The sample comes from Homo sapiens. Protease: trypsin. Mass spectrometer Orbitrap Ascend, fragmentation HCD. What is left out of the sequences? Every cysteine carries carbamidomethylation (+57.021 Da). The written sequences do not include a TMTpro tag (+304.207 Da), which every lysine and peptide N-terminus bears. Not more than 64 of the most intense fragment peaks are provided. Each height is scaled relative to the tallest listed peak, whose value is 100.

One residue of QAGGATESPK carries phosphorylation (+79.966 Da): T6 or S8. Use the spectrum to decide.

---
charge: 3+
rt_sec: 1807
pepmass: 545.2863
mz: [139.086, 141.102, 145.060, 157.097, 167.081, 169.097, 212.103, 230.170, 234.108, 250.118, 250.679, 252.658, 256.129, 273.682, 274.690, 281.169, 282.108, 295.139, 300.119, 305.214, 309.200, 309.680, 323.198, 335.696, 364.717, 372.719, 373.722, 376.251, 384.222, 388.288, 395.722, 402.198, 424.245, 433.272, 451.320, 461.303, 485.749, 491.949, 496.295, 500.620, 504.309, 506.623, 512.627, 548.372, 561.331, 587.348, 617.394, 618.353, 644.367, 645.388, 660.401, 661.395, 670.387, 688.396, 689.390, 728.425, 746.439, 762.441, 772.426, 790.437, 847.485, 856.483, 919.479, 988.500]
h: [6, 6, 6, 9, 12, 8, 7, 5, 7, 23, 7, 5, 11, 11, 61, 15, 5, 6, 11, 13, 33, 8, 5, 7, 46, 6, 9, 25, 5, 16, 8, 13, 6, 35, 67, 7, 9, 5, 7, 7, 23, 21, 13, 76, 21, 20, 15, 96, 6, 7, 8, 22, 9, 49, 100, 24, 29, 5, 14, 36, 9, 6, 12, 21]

The residue carrying it is S8: QAGGATES[Phospho]PK. What is seen for b6 at 790.437 and b7 at 919.479 fits S8 and does not fit T6.

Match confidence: 0.99
Explained peaks: y1 +K at 451.320; y2 +P at 548.372; y2++ at 274.690; b1 +Q at 433.272; b2 +A at 504.309; b3 +G at 561.331; b4 +G at 618.353; b5 +A at 689.390; b6 +T at 790.437; b7 +E at 919.479; y3-H3PO4 at 617.394; y3-H3PO4++ at 309.200; y4-H3PO4 at 746.439; y4-H3PO4++ at 373.722; y5-H3PO4 at 847.485; y5-H3PO4++ at 424.245; b6-H2O at 772.426; b8-H3PO4 at 988.500; a5 at 661.395; a6 at 762.441; precursor-H3PO4+++ at 512.627; tag ion at 305.214